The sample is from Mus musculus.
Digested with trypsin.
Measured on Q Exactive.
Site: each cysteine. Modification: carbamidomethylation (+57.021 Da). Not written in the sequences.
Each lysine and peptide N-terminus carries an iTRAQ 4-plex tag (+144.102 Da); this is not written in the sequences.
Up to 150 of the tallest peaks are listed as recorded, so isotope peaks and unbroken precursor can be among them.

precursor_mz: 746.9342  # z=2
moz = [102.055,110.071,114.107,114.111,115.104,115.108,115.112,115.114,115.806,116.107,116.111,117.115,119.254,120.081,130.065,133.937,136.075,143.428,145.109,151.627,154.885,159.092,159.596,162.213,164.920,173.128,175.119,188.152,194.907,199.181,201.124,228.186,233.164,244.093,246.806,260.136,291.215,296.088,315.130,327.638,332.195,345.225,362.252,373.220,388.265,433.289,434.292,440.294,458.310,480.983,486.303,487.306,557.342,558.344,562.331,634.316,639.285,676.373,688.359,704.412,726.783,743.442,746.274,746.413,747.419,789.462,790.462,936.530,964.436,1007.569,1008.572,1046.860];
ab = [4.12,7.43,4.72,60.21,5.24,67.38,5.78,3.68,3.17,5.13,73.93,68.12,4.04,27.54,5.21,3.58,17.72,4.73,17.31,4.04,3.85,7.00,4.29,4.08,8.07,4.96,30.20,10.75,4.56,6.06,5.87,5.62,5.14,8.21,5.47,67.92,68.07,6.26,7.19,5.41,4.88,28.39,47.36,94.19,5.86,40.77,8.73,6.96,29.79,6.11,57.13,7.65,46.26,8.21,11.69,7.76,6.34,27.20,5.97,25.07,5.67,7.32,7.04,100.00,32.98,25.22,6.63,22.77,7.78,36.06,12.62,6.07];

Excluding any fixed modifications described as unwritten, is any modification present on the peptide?
Negative.

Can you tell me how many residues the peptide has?
11 residues.

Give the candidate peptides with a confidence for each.
DLIAFLNEAAK (99%)

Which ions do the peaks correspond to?
Imm-E at 102.055 | reporter ion at 114.107 | reporter ion at 114.111 | reporter ion at 115.104 | reporter ion at 115.108 | reporter ion at 115.112 | reporter ion at 115.114 | reporter ion at 116.107 | reporter ion at 116.111 | reporter ion at 117.115 | Imm-F at 120.081 | cleaved tag at 145.109 | int(NE) at 244.093 | b(1) at 260.136 | y(1) at 291.215 | int(NEA) at 315.130 | int(IAF) at 332.195 | a(2) at 345.225 | y(2) at 362.252 | b(2) at 373.220 | y(3) at 433.289 | y(3) isotope at 434.292 | a(3) at 458.310 | b(3) at 486.303 | b(3) isotope at 487.306 | b(4) at 557.342 | b(4) isotope at 558.344 | y(4) at 562.331 | y(5) at 676.373 | b(5) at 704.412 | y(6) at 789.462 | y(6) isotope at 790.462 | y(7) at 936.530 | y(8) at 1007.569 | y(8) isotope at 1008.572

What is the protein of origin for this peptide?
Beta-galactosidase-1-like protein (Glb1l, Q8VC60), residues 97 to 107.

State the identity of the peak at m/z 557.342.
m/z: 557.342 | Ion: b(4) | Description: the first 4 residues (DLIA), charge 1+

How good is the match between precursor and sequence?
The calculated m/z is 746.9343, so the error is -0.1 ppm.